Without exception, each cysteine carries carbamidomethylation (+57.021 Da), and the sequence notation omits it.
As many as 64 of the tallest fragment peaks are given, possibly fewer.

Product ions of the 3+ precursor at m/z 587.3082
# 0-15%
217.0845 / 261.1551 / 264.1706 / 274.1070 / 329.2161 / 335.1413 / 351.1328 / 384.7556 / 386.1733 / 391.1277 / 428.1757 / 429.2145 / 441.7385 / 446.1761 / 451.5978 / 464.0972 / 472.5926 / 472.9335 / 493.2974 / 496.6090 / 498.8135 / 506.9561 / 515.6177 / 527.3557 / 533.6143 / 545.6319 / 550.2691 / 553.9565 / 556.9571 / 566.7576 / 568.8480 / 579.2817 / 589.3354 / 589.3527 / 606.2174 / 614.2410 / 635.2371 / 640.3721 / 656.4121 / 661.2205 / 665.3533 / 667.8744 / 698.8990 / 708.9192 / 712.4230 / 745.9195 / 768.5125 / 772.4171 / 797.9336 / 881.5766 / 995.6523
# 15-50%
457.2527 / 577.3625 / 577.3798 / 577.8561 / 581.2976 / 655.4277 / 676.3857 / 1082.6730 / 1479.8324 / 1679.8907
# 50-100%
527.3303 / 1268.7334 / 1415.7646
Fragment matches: b2 at 217.0845, y5++ at 264.1706, b3 at 274.1070, y7++ at 384.7556, DGAM[+15.9949] internal at 391.1277, y5 at 527.3303, y11-NH3++ at 568.8480, y11++ at 577.3625, p-H2O+++ at 581.2976, b7-CH4SO at 614.2410, y6 at 655.4277, y7 at 768.5125, y15++ at 772.4171, y8 at 881.5766, y9 at 995.6523, y10 at 1082.6730, y12 at 1268.7334, y13 at 1415.7646, y15-CH4SO at 1479.8324
Ranked matches: {"TDGAM[+15.9949]DASNLLKPALAR": "99%"}
Modifications: oxidation on M5
Calculated monoisotopic mass: 1758.8934 Da
Share of listed intensity explained: 53%
Cleavages seen: 11 of 16
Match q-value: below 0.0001
Protein match: Chaperone protein ClpB (clpB, Q57B27)
Protein positions: 290-306
Precursor neutral mass: 1758.903 Da
Order not fixed by the main ion series: T1-D2, P13-R17

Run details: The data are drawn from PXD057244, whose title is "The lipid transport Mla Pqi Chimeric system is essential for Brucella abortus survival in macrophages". The analysed material came from Brucella abortus. Experimental condition: material: cell lysate; extract: Strep-tag affinity pull-down of MpcA (MagStrep XT beads). The digest was prepared with trypsin. MS instrument: timsTOF Pro.